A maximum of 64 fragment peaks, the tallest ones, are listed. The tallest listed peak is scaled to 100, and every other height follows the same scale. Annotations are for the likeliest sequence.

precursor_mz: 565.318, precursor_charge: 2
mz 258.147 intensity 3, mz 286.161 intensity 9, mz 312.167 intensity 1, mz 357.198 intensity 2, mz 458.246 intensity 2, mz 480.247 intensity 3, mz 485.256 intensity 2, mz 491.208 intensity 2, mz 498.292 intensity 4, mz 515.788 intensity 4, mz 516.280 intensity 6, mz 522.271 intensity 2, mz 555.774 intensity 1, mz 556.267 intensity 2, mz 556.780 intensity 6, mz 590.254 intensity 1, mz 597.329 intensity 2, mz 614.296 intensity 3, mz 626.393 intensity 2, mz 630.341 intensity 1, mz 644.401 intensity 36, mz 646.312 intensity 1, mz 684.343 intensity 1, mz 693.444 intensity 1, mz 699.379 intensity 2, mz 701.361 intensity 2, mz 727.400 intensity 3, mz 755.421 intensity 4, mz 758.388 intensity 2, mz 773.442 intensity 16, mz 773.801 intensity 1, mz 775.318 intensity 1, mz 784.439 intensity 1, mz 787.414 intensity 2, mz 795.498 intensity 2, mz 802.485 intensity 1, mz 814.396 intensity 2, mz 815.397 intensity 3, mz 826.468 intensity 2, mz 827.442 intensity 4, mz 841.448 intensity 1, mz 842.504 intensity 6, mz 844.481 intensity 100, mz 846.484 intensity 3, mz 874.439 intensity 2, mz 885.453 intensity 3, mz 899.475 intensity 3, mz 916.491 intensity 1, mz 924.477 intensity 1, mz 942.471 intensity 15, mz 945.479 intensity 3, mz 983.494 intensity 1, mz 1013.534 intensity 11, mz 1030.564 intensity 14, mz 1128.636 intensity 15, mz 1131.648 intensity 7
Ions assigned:
644.401 y6
773.442 y7 +E
844.481 y8 +A
1030.564 y9 +W
515.788 y9²⁺
286.161 b2 +VW
357.198 b3 +A
684.343 b6 +EPT
626.393 y6-H2O
755.421 y7-H2O
826.468 y8-H2O
827.442 y8-NH3
1013.534 y9-NH3
498.292 int. PTVVT
ID: VWAEPTVVTK 99%
PTMs: none
Elemental formula: C53H84N12O15
Monoisotopic mass: 1128.6179 Da
Matched intensity: 63%
Cleavages seen: 5 of 9
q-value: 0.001
Neutral mass: 1128.621 Da

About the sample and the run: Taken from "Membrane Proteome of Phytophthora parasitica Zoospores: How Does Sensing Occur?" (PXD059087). Organism: Phytophthora nicotianae. The sample: material: zoospore flagella membrane fraction; time: zoospore stage; medium: V8 liquid medium, then 2% water agar for 7 days, zoospores released in water; extract: membrane-enriched (Mem-PER), SDS-PAGE gel band in-gel tryptic digest. The peptides result from digestion with trypsin. Acquired on timsTOF Pro.